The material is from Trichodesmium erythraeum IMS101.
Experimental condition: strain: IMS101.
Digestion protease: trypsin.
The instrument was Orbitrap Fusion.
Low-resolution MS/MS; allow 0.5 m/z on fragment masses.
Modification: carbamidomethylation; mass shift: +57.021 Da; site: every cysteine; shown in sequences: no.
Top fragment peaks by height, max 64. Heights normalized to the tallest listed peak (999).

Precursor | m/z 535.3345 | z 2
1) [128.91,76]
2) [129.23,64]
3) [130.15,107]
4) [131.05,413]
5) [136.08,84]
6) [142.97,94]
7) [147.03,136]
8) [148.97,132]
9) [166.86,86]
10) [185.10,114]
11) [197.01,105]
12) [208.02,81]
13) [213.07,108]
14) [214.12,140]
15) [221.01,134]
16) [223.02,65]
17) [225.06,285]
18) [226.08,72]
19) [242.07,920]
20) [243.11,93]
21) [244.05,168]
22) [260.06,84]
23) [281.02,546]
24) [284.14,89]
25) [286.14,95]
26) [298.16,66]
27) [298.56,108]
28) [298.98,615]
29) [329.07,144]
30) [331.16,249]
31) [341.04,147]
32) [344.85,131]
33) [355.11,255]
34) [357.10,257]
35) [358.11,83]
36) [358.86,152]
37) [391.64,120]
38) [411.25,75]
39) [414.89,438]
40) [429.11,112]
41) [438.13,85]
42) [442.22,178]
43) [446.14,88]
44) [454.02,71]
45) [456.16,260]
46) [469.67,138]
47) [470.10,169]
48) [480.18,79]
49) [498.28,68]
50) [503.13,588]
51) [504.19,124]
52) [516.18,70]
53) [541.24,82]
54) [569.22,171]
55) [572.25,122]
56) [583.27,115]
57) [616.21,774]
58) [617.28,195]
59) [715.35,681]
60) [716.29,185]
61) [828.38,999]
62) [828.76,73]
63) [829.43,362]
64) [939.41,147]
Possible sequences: {"LQLVIGDALK": "confident, 99%"}
Theoretical neutral mass: 1068.6543 Da; Precursor error: +0.1 ppm; Share of listed intensity explained: 50%; Cleavages seen: 8 of 9; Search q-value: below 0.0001; Protein match: Polyamine aminopropyltransferase (speE, Q117N7); Species: Trichodesmium erythraeum; Observed mass: 1068.654 Da
Fragment matches: y1 = 147.03 | y2 = 260.06 | y3 = 331.16 | y4 = 446.14 | y5 = 503.13 | y6 = 616.21 | y7 = 715.35 | y8 = 828.38 | y8++ = 414.89 | b2 = 242.07 | b3 = 355.11 | y1-H2O = 128.91 | y4-NH3 = 429.11 | y9-NH3 = 939.41 | b2-NH3 = 225.06 | a2 = 214.12 | y5 isotope = 504.19 | y6 isotope = 617.28 | y7 isotope = 716.29